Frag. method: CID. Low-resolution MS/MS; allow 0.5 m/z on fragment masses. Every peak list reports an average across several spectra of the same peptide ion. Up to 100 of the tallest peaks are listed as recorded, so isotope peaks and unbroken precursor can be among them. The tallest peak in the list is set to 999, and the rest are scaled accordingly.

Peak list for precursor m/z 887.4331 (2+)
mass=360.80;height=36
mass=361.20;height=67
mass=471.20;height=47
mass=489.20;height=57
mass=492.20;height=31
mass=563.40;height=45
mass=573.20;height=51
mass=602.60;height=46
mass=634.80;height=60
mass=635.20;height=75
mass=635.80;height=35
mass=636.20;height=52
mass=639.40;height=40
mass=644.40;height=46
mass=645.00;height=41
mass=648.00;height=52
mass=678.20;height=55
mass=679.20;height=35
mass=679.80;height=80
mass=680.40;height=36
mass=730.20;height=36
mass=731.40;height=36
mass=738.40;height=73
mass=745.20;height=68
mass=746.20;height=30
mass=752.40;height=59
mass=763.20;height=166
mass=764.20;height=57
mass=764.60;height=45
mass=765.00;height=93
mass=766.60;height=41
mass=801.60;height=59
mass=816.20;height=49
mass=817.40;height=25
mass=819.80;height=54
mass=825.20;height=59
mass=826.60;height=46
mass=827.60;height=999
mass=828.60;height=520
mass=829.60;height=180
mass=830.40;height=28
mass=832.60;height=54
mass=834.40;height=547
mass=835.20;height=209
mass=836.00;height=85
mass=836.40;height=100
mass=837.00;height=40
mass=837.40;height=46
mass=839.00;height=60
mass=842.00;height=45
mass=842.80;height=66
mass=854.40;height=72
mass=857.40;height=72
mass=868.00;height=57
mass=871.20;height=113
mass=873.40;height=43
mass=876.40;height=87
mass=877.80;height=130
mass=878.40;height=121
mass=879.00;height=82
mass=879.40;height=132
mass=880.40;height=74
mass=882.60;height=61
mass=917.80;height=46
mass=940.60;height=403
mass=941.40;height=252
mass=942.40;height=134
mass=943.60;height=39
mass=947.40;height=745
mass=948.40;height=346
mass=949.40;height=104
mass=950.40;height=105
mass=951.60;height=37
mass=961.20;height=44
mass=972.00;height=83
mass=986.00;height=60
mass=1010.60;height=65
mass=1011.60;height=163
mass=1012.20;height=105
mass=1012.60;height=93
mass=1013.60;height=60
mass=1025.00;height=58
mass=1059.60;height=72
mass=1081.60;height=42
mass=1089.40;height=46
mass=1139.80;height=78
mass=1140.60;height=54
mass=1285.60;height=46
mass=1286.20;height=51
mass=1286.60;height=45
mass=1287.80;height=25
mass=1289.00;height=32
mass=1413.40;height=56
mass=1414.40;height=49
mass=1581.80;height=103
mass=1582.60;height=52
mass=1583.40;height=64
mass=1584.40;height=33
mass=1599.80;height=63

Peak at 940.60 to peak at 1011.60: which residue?
Gap 71.00: alanine (A), residue mass 71.04.

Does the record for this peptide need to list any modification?
The answer is yes: cyclisation to pyroglutamate on E1 and carbamidomethylation on C2.

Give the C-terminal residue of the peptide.
R = arginine.

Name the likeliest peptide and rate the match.
E[Glu->pyro-Glu]C[Carbamidomethyl]SEFGAALPQIQSVR [99%]

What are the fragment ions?
| m/z | ion |
|---|---|
| 827.60 | y7+ |
| 947.40 | b9+ |
| 834.40 | b8+ |
| 828.60 | y7+ M+1 |
| 940.60 | y8+ |
| 948.40 | b9+ M+1 |
| 941.40 | y8+ M+1 |
| 763.20 | b7+ |
| 1011.60 | y9+ |
| 879.40 | precursor-NH3++ |
| 878.40 | precursor-H2O++ |
| 1581.80 | b15-H2O+ |
| 635.20 | b5+ |
| 745.20 | b7-H2O+ |
| 361.20 | y3+ |
| 1599.80 | b15+ |
| 764.20 | b7+ M+1 |
| 489.20 | y4+ |
| 1285.60 | b12+ |
| 746.20 | b7-H2O+ M+1 |